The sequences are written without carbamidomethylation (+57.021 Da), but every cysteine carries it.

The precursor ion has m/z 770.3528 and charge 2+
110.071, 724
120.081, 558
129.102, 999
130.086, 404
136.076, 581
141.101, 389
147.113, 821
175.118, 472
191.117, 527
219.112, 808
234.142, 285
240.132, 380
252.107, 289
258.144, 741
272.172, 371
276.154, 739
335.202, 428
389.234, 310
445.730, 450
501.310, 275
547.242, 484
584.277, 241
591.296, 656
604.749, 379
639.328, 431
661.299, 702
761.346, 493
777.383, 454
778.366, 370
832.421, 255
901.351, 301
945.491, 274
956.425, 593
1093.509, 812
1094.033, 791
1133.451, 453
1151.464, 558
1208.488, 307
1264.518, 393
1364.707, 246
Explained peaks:
147.113 → y1
276.154 → y2
389.234 → y3
639.328 → y5
956.425 → y8
547.242 → y9^2+
1208.488 → y10
604.749 → y10^2+
661.299 → y11^2+
219.112 → b2
584.277 → b5
901.351 → b8
1151.464 → b10
129.102 → y1-H2O
130.086 → y1-NH3
258.144 → y2-H2O
1133.451 → b10-H2O
191.117 → a2
761.346 → precursor-H2O^2+
110.071 → imm H
120.081 → imm F
136.076 → imm Y
Peptide call: AFLDHSDDSYIEK
Confidence in the match: confident
Other possibilities: none
Modified residues: none
Molecular formula: C68H98N16O25
Calculated monoisotopic mass: 1538.6889 Da
Precursor mass error: +1.4 ppm
Neutral mass: 1538.691 Da

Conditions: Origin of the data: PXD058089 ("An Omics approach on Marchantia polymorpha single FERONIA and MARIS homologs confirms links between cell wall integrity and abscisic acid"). The sample is from Marchantia polymorpha. The study compares Marchantia polymorpha knock-down mutants of the FERONIA homolog (Mpfer-1) and the MARIS homolog (Mpmri-1) with wild-type Tak-1 and Tak-2 by transcriptomics and proteomics. It asks how these cell wall integrity components regulate defense and abscisic acid responses. The sample: run type: fraction series; material: thallus with rhizoids; pooled conditions: Tak-1, Tak-2, Mpfer-1, Mpmri-1; extract: strong cation exchange fractionation; fraction: SCX fraction 7. Protein cleavage by trypsin. Fragmentation by HCD; spectra measured on Q Exactive Plus.